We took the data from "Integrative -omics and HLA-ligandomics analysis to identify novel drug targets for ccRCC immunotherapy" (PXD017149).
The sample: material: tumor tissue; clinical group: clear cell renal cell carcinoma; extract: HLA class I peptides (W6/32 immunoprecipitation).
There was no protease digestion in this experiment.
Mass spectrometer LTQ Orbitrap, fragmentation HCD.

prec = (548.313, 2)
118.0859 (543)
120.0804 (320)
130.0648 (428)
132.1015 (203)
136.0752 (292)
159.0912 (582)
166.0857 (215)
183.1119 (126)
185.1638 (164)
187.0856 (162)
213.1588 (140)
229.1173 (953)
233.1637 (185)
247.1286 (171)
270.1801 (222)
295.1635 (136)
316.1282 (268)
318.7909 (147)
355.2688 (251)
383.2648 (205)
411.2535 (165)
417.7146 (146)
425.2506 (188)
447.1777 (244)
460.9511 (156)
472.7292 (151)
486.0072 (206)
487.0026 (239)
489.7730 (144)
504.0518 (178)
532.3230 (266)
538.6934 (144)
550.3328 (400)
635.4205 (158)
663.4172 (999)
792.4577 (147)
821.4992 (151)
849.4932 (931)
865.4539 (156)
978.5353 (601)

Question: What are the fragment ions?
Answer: 118.0859: y1 +V; 247.1286: y2 +E; 213.1588: b2 +VL; 550.3328: b5 +HSL; 663.4172: b6 +L; 849.4932: b7 +W; 425.2506: b7 2+; 978.5353: b8 +E; 489.7730: b8 2+; 229.1173: y2-H2O; 865.4539: y7-H2O; 532.3230: b5-H2O; 185.1638: a2; 635.4205: a6; 821.4992: a7; 316.1282: int. WE; 159.0912: Imm-W

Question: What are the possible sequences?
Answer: VLHSLLWEV
Estimated probability: 0.99
Not ruled out: none close